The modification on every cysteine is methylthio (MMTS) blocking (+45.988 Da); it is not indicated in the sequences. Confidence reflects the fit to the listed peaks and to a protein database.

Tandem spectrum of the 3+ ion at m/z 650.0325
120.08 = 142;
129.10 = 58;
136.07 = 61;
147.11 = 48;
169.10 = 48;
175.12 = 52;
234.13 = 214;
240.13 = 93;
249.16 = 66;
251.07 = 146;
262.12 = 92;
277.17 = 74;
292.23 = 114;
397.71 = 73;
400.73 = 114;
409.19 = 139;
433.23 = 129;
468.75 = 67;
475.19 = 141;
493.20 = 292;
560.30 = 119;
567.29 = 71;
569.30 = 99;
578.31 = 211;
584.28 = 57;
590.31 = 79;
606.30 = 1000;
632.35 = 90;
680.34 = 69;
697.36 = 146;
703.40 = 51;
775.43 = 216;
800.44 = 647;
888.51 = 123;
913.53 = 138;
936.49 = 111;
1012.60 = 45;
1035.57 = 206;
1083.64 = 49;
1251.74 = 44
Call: QGANAAALPAAVLPLGNMIR
Conf.: very likely
Modified residues: none | Elemental formula: C85H146N26O24S | Precursor mass error: +1.7 ppm | Cleavages seen: 9 of 19 | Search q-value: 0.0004 | Protein match: Venom allergen/ancylostoma secreted protein-like 1 isoform 3 (G4XWW5) | Measured neutral mass: 1947.076 Da | Peptide ends: one end was not made by the enzyme | Order taken from the database: Q1-A7, P9-A10, G16-I19
Labelled peaks: y1 (175.12) | internal-PAA (240.13) | y7 2+ (400.73) | b7 (584.28) | y5 (590.31) | b8-NH3 (680.34) | b8 (697.36) | y6 (703.40) | y7 (800.44) | y8 (913.53) | b11 (936.49) | y9 (1012.60) | b12 (1035.57) | y10 (1083.64) | y12 (1251.74)

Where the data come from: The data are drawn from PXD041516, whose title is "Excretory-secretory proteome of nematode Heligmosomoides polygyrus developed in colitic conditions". The specimen is from Heligmosomoides polygyrus bakeri. The study compares the excretory-secretory proteins of Heligmosomoides polygyrus bakeri fourth-stage larvae, males and females, that developed in mice with dextran sulphate sodium-induced colitis or in untreated control mice. Larvae were collected six days after infection, cultured by sex, and their secreted proteins identified by LC-MS/MS. The sample: material: excretory-secretory products; time: L4 stage (6 days post infection). Proteins were subjected to digestion with trypsin. Measured on LTQ Orbitrap Elite.